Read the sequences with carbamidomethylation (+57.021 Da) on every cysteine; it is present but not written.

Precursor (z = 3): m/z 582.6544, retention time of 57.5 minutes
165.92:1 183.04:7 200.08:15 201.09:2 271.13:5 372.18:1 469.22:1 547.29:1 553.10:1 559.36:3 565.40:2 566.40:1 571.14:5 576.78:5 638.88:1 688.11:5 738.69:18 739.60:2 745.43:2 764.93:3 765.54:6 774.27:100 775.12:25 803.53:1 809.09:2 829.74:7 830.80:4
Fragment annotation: {"y12++": 688.11, "y13++ +T": 738.69, "y14++ +A": 774.27, "b2 +AQ": 200.08, "b3 +A": 271.13, "y14-H2O++": 764.93, "b2-NH3": 183.04, "parent-H2O+++": 576.78}
Leading candidate: AQATVDMLTAQIDKLK (very likely, 90%)
Modifications: none
Formula: C75H132N20O25S
Mass error: +1.2 ppm
Share of listed intensity explained: 70%
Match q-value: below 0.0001

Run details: Origin (species): Cutibacterium granulosum DSM 20700. Cleavage enzyme: trypsin. Instrument: Orbitrap Fusion Lumos (fragmentation by CID). MS2 resolution: low (0.5 m/z tolerance).